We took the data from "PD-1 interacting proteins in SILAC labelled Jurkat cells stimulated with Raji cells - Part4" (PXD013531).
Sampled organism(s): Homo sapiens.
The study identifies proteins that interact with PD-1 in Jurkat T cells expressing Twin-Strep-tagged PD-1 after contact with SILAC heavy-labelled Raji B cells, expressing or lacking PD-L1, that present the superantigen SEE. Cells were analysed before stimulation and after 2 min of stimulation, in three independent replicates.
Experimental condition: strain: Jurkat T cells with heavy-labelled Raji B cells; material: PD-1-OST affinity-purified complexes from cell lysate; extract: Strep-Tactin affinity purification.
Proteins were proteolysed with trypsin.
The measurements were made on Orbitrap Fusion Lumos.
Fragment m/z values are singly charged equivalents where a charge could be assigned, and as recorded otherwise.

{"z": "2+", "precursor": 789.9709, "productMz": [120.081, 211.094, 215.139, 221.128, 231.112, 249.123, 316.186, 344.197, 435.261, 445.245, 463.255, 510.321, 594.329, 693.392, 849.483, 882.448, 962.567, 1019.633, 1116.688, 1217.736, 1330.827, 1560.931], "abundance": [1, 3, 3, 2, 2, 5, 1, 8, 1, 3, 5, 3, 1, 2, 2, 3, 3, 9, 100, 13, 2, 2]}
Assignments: 120.081 -> immonium F, 215.139 -> int(TI), 221.128 -> a2, 231.112 -> b2-H2O, 249.123 -> b2, 316.186 -> int(TIT), 344.197 -> b3-H2O, 435.261 -> a4, 445.245 -> b4-H2O, 463.255 -> b4, 510.321 -> y10 2+, 594.329 -> int(PPTAQV), 1019.633 -> y10, 1116.688 -> y11, 1217.736 -> y12, 1330.827 -> y13
Top candidate: FTITPPTAQVVGVLK(+8.01) [fairly high]
Molecular formula: C68[13C]6H123N15[15N]2O20 | Error: +0.0 ppm | Intensity explained: 91% | Backbone bonds with an ion: 4 of 14 | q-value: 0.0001 | Protein match: F-actin-capping protein subunit alpha-1 (CAPZA1, P52907) | Residues: 179-193 | Taxon: Homo sapiens | Order taken from the database: F1-T2, P6-K15